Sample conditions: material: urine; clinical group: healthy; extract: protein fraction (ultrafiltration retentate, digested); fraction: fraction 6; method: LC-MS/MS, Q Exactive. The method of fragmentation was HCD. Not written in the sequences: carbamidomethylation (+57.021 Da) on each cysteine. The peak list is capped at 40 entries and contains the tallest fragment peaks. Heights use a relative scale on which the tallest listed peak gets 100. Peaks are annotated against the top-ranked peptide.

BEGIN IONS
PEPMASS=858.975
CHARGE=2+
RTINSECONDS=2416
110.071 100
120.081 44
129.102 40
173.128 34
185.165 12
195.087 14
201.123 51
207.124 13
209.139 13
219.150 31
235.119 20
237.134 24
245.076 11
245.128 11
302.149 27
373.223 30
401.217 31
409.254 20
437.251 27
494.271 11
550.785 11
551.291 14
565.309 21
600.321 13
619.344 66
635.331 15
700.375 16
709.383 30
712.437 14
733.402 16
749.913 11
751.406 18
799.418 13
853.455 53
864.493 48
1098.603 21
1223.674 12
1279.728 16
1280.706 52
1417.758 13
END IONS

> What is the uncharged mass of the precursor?
1715.935 Da; that is (m/z − 1.00728) times 2.

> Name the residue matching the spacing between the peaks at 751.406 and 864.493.
Difference 113.087, in line with leucine or isoleucine (L/I) (residue mass 113.084).

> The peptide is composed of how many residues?
A total of 17 residues.

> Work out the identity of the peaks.
y6 (619.344) | y8 +PH (853.455) | y12 (1223.674) | y13 +G (1280.706) | y14 +H (1417.758) | y14++ (709.383) | b2 +TV (201.123) | b4 +VH (437.251) | b5 +G (494.271) | b6 +G (551.291) | b8 +SL (751.406) | b9 +I (864.493) | b11 +PH (1098.603) | b14++ +PFG (700.375) | b15++ +V (749.913) | b8-H2O (733.402) | a2 (173.128) | a4 (409.254) | int(HG) (195.087) | int(PH-CO) (207.124) | int(VH-CO) (209.139) | int(PH) (235.119) | int(VH) (237.134) | int(PF) (245.128) | int(PFG) (302.149) | int(PFGV) (401.217) | int(PHPFGV) (635.331) | imm. H (110.071) | imm. F (120.081)

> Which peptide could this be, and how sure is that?
TVVHGGSLIPHPFGVSL
Confidence: almost certain, 99%